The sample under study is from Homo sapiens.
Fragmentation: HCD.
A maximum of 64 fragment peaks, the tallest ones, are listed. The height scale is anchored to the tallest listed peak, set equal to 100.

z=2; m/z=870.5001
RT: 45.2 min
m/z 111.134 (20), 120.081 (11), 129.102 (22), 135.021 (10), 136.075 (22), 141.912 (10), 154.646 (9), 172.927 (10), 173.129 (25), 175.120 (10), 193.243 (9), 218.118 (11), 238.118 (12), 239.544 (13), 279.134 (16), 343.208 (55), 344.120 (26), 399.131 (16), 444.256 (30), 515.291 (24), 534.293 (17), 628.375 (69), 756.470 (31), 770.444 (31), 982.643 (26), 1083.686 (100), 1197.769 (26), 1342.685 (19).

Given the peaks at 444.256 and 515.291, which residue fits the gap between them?
The peaks are 71.035 apart, matching alanine (A) with residue mass 71.037.

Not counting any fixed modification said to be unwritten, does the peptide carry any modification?
None to report.

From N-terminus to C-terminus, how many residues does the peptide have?
16 residues long.

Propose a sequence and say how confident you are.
{"TVNNDITLLKLATPAR": "99%"}

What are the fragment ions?
173.129	a2
175.120	y1
343.208	y3
344.120	internal NND
444.256	y4
515.291	y5
628.375	y6
756.470	y7
770.444	y14^2
982.643	y9
1083.686	y10

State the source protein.
Chymotrypsinogen B2 (CTRB2, Q6GPI1), residues 116 to 131; the same sequence is also encoded elsewhere (other genes: 1).

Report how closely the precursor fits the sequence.
The calculated value is m/z 870.5043, and the resulting error is -4.9 ppm.